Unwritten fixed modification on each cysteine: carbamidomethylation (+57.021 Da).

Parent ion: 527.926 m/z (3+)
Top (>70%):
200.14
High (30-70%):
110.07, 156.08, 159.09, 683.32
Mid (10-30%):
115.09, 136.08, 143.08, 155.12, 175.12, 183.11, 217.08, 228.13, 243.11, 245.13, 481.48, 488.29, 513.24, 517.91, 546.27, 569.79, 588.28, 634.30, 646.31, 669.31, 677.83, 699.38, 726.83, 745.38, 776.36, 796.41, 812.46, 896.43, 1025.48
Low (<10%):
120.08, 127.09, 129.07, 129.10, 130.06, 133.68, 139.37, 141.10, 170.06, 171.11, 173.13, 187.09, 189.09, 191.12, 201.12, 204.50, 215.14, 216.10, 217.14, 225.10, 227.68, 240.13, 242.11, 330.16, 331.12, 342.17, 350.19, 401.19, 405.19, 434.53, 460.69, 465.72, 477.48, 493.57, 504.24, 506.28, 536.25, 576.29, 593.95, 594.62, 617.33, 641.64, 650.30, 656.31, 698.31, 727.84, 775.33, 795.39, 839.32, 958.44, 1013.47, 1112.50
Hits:
- NLSEIENVHGFVSH [0.99]
Modified residues: none | Chemical formula: C69H104N20O23 | Calculated monoisotopic mass: 1580.7583 Da | Bonds covered: 9 of 13 | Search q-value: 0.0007 | Protein match: Disks large homolog 1 (DLG1, Q12959) | Residues: 141-154 | Protein's organism: Homo sapiens | Measured neutral mass: 1580.756 Da | Cleavage: one end was not made by the enzyme | Order not shown by the fragments: N1-L2, N7-V8, G10-V12
Identified fragments:
110.07	immonium H
120.08	immonium F
156.08	y_1
200.14	a_2
225.10	y_2-18
228.13	b_2
243.11	y_2
330.16	int LSE
342.17	y_6^2
504.24	y_9-18^2
513.24	y_9^2
546.27	y_5
569.79	y_10^2
634.30	y_11^2
669.31	b_6-17
677.83	y_12^2
683.32	y_6
896.43	y_8
1025.48	y_9

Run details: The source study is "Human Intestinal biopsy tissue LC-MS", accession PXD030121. Sampled organism(s): Homo sapiens. Conditions of this sample: material: colon biopsy tissue; clinical group: severe ulcerative colitis; treatment: none (no infliximab history). Digested with trypsin. The instrument in this experiment was Orbitrap Exploris 480; ions were fragmented by HCD.